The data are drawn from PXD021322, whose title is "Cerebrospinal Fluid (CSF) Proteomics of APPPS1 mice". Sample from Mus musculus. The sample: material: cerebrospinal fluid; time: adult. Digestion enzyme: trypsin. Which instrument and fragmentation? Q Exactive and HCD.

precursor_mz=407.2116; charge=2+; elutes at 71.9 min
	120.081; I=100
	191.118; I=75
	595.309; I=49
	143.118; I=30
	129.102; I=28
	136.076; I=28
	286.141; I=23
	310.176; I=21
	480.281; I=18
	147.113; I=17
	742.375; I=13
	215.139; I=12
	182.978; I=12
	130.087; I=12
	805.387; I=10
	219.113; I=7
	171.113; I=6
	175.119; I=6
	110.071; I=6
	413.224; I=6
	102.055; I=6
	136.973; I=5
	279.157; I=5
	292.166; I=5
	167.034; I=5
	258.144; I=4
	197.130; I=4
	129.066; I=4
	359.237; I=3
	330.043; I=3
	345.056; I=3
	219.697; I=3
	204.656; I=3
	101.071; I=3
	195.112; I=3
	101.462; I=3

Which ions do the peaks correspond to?
120.081 Imm-F, 191.118 a2, 595.309 y5, 143.118 internal-GL-CO, 129.102 y1-H2O, 136.076 Imm-Y, 286.141 internal-DGL, 310.176 y2, 480.281 y4, 147.113 y1, 742.375 y6, 130.087 y1-NH3, 219.113 b2, 171.113 internal-GL, 292.166 y2-H2O

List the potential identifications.
AFDGLYK (very strong)

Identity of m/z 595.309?
m/z 595.309 is y5: the last 5 residues (DGLYK), charge 1+.

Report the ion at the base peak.
That's Imm-F at m/z 120.081, in other words the immonium ion of phenylalanine.